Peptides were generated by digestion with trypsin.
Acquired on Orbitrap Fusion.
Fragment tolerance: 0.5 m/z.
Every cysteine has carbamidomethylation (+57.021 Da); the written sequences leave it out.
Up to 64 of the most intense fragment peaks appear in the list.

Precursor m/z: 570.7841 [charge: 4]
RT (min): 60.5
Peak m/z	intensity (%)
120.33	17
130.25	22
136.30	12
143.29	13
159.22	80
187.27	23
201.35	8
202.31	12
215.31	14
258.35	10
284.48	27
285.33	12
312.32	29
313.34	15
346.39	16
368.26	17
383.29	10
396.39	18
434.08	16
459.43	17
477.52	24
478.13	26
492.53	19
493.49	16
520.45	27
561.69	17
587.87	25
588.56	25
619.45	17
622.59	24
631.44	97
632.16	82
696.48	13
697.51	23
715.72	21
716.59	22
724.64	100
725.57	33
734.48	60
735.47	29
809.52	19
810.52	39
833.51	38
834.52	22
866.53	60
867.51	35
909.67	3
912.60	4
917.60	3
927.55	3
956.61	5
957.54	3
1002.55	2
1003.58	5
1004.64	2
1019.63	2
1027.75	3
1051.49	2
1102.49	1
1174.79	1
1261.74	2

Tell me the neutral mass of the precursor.
2279.107 Da. Working: subtract the proton mass 1.00728 from the m/z, then multiply by 4.

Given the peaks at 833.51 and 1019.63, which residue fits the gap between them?
That is a gap of 186.12, so it matches tryptophan (W) (residue mass 186.08).

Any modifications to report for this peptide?
Nope.

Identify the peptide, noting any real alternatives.
KEYVVDVWSGNHPFYLGNR
How sure: 99%
Runners-up: -

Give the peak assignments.
immonium Y (136.30), immonium W (159.22), b2 (258.35), y3 (346.39), y7^2 (434.08), y4 (459.43), b4 (520.45), y10^2 or y15^3 (587.87), b5 (619.45), y11-H2O^2 or y5 (622.59), y11^2 (631.44), y12^2 (724.64), b6 (734.48), b6 M+1 (735.47), b7 (833.51), b7 M+1 (834.52), y7 (866.53), y7 M+1 (867.51), y8 (1003.58), y8 M+1 (1004.64), b8 (1019.63), y10 (1174.79), y11 (1261.74)

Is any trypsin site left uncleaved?
The sequence shows 1: after K1.